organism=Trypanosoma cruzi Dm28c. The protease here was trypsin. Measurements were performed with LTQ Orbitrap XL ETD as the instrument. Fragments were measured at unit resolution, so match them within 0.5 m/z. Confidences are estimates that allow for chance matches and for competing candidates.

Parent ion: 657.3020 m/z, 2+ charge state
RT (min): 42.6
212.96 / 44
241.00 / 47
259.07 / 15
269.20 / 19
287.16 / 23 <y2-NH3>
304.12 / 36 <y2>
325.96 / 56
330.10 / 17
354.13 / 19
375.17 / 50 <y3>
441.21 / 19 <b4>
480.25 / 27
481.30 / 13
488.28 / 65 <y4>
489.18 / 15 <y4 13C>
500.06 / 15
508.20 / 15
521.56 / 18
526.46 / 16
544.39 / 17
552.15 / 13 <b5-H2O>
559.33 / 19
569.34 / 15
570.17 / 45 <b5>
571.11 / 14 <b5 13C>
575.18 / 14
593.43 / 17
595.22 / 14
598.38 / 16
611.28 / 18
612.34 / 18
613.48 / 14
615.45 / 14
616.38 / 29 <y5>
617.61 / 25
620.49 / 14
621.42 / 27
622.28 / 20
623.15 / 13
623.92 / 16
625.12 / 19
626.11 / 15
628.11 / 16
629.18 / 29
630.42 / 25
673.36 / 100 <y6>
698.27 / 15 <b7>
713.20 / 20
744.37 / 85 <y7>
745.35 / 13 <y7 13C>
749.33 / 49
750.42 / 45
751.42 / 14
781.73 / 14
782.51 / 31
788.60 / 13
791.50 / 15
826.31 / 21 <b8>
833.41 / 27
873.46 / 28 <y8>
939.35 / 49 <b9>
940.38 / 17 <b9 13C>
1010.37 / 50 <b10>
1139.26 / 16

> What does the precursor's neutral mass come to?
Neutral mass = 2 × (m/z − 1.00728) = 1312.589 Da.

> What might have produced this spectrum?
[-17.0265]-QAEEEAGQLAER
Conf.: secure
Also possible: none close